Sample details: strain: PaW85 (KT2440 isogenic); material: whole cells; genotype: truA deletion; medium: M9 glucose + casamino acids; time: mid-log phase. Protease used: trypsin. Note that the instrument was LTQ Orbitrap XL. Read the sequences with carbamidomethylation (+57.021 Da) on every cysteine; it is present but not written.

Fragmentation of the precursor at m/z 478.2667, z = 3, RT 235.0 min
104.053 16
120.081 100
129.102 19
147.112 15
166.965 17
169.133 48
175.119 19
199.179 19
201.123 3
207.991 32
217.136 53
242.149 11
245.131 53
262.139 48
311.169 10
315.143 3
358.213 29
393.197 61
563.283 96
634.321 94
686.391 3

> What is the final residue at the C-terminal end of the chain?
Lysine, K.

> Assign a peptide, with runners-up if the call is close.
LMLLTNIAGLMDK (high)

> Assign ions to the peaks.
{"y5": 563.283, "y6": 634.321, "b2": 245.131, "a2": 217.136, "y2": 262.139, "b3": 358.213, "y1-H2O": 129.102, "immonium M": 104.053, "y1": 147.112, "IAG internal": 242.149, "b6": 686.391}

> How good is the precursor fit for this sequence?
Using the theoretical m/z of 478.2683, one obtains an error of -3.3 ppm.